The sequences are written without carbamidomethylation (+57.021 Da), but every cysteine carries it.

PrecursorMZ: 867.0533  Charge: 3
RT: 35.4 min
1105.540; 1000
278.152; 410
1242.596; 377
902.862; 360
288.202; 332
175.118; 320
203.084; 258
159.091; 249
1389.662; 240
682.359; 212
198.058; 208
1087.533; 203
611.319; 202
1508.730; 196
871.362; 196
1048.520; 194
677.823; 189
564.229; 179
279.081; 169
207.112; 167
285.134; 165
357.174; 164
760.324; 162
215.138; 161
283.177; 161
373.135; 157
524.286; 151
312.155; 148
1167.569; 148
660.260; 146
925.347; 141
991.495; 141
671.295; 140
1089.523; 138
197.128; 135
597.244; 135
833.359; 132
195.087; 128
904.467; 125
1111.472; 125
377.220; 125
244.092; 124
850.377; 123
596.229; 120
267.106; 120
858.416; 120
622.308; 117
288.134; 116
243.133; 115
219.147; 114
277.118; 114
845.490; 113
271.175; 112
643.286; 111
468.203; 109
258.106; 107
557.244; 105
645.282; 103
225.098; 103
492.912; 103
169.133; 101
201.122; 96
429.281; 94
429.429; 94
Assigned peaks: y2 +MK 278.152, y3 +V 377.220, y4 +F 524.286, y5 +S 611.319, y6 +A 682.359, y10 1167.569, b2 +M[+15.9949]M 279.081, b8 925.347, b10++ +HE 596.229, b11++ +Q 660.260, b15++ 902.862, b6-CH4SO 597.244
Sequence: M[+15.9949]MSGHTTYHEQLENELASFVMK (0.70); or MM[+15.9949]SGHTTYHEQLENELASFVMK (0.30)
Protein match: 8-amino-7-oxononanoate synthase (Fjoh_2419, A5FH75); Location: 85-106; Protein's organism: Flavobacterium johnsoniae; Precursor neutral mass: 2598.138 Da

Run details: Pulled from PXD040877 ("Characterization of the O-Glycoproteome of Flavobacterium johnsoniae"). The material is from Flavobacterium johnsoniae UW101. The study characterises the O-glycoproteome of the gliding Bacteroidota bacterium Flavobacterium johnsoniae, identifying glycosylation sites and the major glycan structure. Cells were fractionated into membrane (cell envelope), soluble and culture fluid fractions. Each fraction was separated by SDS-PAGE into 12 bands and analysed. Conditions of this sample: strain: UW101; material: soluble fraction; extract: SDS-PAGE gel bands, trypsin digest. Digestion of the proteins employed trypsin. Instrument: Orbitrap Fusion Lumos.